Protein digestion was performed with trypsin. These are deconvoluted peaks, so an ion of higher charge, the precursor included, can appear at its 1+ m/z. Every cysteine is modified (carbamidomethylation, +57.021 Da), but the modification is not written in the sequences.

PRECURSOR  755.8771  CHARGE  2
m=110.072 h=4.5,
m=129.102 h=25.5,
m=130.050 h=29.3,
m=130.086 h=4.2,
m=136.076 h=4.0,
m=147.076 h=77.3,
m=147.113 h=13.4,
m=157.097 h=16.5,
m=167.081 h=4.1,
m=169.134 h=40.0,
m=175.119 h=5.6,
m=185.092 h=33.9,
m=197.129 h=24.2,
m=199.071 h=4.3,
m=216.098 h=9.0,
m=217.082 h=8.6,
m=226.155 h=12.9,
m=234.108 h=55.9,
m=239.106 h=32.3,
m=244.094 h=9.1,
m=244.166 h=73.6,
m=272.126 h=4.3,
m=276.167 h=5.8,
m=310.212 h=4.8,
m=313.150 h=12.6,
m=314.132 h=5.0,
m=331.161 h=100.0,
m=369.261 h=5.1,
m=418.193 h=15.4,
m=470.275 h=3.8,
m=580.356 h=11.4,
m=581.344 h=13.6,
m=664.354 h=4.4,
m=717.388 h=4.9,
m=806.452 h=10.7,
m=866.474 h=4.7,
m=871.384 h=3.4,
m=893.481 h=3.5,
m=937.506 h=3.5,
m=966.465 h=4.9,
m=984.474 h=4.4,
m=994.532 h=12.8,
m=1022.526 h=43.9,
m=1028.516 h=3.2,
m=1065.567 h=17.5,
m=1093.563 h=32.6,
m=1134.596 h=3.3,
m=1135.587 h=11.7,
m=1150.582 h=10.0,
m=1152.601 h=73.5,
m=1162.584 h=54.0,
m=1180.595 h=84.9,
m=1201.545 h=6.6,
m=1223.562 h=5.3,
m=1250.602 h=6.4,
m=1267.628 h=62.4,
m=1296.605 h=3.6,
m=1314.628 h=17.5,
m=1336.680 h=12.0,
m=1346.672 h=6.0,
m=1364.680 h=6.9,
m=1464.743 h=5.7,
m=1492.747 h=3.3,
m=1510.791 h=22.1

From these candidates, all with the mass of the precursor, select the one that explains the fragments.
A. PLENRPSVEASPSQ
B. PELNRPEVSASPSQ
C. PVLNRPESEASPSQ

C (PVLNRPESEASPSQ).

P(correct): 0.99
Peak annotations:
m/z 130.050: y1-NH3
m/z 147.076: y1
m/z 157.097: int SP-CO
m/z 167.081: int SP-H2O
m/z 169.134: a2
m/z 185.092: int SP
m/z 197.129: b2
m/z 216.098: y2-H2O
m/z 217.082: y2-NH3
m/z 234.108: y2
m/z 272.126: int SPS
m/z 310.212: b3
m/z 313.150: y3-H2O
m/z 314.132: y3-NH3
m/z 331.161: y3
m/z 418.193: y4
m/z 580.356: b5
m/z 806.452: b7
m/z 893.481: b8
m/z 994.532: a9
m/z 1022.526: b9
m/z 1065.567: a10
m/z 1093.563: b10
m/z 1152.601: a11
m/z 1162.584: b11-H2O
m/z 1180.595: b11
m/z 1201.545: y11
m/z 1314.628: y12
m/z 1336.680: a13
m/z 1346.672: b13-H2O
m/z 1364.680: b13